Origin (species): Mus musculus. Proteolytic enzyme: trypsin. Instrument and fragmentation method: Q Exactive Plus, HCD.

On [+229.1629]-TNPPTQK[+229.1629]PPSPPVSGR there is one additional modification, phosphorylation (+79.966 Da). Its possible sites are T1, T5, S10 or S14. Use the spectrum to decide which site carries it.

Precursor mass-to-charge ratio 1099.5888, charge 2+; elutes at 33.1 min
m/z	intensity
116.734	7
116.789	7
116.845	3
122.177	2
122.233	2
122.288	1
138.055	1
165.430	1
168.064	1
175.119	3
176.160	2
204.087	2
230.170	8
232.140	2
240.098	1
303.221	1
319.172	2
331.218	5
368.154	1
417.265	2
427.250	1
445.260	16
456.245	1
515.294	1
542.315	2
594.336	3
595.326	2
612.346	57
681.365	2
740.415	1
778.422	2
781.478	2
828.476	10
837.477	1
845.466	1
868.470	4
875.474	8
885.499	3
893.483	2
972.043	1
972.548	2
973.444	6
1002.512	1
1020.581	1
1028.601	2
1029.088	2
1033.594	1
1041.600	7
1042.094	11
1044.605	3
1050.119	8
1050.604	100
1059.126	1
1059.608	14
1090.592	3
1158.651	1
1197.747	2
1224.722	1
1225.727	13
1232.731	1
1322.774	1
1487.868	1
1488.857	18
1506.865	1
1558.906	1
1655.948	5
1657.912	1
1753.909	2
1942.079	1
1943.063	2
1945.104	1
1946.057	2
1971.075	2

Assigned site S10: [+229.1629]-TNPPTQK[+229.1629]PPS[+79.9663]PPVSGR. S10, not S14, is consistent with y3 at 319.172, y5 at 515.294 and y6 at 612.346. What is seen for b5 at 740.415, y9 at 973.444 and b7 at 1225.727 fits S10 and does not fit T5. b2 at 445.260, y9 at 973.444 and b7 at 1225.727: consistent with S10, not with T1.

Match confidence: 99%
Fragment matches:
m/z 175.119: y1
m/z 230.170: whole tag
m/z 232.140: y2
m/z 303.221: a1
m/z 319.172: y3
m/z 331.218: b1
m/z 417.265: a2
m/z 427.250: b2-H2O
m/z 445.260: b2
m/z 515.294: y5
m/z 542.315: b3
m/z 594.336: y6-H2O
m/z 595.326: y6-NH3
m/z 612.346: y6
m/z 681.365: y7-H3PO4
m/z 740.415: b5
m/z 778.422: y8-H3PO4
m/z 781.478: internal PPTQK[+229.1629]
m/z 828.476: y14-H3PO4++
m/z 868.470: b6
m/z 875.474: y9-H3PO4
m/z 885.499: y15-H3PO4++
m/z 973.444: y9
m/z 1050.604: p-H3PO4++
m/z 1090.592: p-H2O++
m/z 1225.727: b7
m/z 1232.731: y10-H3PO4
m/z 1322.774: b8
m/z 1488.857: b10-H3PO4
m/z 1655.948: y14-H3PO4
m/z 1753.909: y14